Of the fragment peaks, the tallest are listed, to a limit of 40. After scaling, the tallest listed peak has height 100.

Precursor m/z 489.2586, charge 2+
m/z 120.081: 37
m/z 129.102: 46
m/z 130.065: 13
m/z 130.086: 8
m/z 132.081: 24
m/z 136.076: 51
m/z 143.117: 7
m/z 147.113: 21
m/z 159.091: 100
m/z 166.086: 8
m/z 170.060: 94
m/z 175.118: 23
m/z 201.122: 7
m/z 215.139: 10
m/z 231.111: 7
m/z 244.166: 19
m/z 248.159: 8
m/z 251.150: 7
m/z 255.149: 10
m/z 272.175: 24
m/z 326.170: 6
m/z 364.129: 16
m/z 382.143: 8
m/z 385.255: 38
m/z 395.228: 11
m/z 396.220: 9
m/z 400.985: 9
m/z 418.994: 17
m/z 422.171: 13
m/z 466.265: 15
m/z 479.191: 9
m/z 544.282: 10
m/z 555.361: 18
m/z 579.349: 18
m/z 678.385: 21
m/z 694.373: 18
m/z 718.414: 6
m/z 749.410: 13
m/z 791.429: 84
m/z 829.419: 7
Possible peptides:
1. WPDIAFTK (0.99)
Modified residues: none
Chemical formula: C48H68N10O12
Precursor mass error: +0.8 ppm
Explained intensity: 44%
Bond coverage: 7 of 7
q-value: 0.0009
Neutral mass: 976.503 Da
Residues whose order the peaks leave open: none
Labelled peaks: y1 147.113, y2 248.159, y3 395.228, y4 466.265, y5 579.349, y6 694.373, y7 791.429, y7²⁺ 396.220, y1-H2O 129.102, y1-NH3 130.086, internal-PDI 326.170, immonium F 120.081, immonium W 159.091

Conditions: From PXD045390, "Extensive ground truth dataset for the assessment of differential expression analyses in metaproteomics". Protease used: trypsin. MS instrument: Orbitrap Exploris 480 | fragmentation: HCD.